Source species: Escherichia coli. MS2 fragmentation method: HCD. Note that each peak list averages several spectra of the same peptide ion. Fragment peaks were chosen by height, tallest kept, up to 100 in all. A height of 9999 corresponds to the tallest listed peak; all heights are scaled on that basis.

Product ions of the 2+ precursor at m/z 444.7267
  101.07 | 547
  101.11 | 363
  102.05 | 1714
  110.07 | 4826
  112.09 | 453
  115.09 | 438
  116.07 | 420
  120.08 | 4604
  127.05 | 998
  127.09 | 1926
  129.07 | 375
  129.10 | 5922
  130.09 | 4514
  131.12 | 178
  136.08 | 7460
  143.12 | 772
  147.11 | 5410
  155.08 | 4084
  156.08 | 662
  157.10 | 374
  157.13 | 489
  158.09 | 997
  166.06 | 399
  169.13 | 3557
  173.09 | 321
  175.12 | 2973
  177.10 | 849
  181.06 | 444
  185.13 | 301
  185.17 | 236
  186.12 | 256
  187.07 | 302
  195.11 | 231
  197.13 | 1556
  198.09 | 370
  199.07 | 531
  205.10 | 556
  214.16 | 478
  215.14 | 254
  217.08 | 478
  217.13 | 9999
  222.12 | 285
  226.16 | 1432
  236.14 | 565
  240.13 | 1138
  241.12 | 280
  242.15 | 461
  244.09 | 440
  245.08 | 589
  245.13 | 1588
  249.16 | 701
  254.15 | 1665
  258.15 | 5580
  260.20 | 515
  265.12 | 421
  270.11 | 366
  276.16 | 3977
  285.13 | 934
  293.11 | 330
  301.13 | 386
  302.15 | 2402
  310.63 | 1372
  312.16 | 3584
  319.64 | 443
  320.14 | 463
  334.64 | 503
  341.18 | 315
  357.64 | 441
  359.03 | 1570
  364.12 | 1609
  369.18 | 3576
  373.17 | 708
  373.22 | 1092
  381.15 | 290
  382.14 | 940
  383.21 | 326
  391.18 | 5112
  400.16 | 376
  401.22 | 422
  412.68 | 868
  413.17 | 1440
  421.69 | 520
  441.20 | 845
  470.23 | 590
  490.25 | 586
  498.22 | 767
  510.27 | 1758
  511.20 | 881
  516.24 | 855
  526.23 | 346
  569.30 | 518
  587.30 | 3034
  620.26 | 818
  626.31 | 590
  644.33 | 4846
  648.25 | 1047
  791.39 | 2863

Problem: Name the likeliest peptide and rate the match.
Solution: PFGPVDEK, secure

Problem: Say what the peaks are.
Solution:
147.11,y1
276.16,y2
391.18,y3
490.25,y4
587.30,y5
644.33,y6
791.39,y7
245.13,b2
302.15,b3
129.10,y1-H2O
130.09,y1-NH3
258.15,y2-H2O
373.17,y3-H2O
569.30,y5-H2O
626.31,y6-H2O
217.13,a2
254.15,GPV internal
312.16,PVD internal
369.18,GPVD internal
401.22,FGPV internal
441.20,PVDE internal
101.11,K immonium
102.05,E immonium
120.08,F immonium